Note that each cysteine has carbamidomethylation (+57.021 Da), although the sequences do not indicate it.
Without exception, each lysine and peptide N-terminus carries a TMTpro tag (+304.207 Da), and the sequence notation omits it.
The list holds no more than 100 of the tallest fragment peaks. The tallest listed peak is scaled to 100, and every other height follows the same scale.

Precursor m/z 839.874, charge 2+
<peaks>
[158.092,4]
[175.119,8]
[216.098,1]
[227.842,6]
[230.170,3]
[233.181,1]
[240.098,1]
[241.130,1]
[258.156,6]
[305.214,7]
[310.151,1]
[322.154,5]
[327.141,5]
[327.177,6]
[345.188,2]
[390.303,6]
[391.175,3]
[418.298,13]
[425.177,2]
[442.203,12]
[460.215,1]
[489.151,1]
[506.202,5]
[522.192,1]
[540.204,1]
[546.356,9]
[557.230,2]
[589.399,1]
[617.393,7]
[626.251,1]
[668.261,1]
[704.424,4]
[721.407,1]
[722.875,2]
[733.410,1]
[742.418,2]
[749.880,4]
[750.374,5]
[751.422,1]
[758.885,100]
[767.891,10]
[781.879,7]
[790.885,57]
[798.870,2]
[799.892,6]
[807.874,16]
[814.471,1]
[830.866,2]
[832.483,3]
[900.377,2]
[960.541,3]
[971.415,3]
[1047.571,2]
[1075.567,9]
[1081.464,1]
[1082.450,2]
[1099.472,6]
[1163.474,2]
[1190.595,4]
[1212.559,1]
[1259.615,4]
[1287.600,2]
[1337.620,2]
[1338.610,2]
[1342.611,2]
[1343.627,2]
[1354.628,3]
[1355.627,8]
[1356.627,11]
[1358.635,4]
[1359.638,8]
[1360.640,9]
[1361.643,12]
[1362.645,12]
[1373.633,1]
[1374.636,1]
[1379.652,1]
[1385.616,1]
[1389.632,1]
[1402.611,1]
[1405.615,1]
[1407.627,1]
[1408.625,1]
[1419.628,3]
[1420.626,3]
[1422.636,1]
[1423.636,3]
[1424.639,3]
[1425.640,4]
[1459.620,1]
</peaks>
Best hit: IQASQQDDS(ph)M(ox)R
Confidence in the match: very high
Monoisotopic mass: 1677.7354 Da | Matched intensity: 37% | Bond coverage: 10 of 10 | Taxon: Homo sapiens | Measured neutral mass: 1677.733 Da
Interpreted peaks:
158.092 y1-17
175.119 y1
258.156 y2-64
305.214 intact tag
322.154 y2
390.303 a1
391.175 y3-98
418.298 b1
489.151 y3
506.202 y4-98
546.356 b2
589.399 a3
617.393 b3
704.424 b4
790.885 precursor-98^2
807.874 precursor-64^2
814.471 b5-18
830.866 precursor-18^2
832.483 b5
960.541 b6
1047.571 a7
1075.567 b7
1163.474 y10-98
1190.595 b8
1259.615 b9-98

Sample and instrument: Sample origin: Homo sapiens. Cell pellets lysed in guanidine HCl, reduced, alkylated, LysC/trypsin digested, TMTpro 18-plex labelled and pooled; TiO2 phosphopeptide enrichment with flow-through kept; high-pH reversed-phase fractionation; Orbitrap LC-MS/MS with HCD MS2. Conditions of this sample: method: TMTpro 18-plex, Orbitrap HCD MS2. Cleavage enzyme: trypsin. For these spectra the fragmentation method was HCD.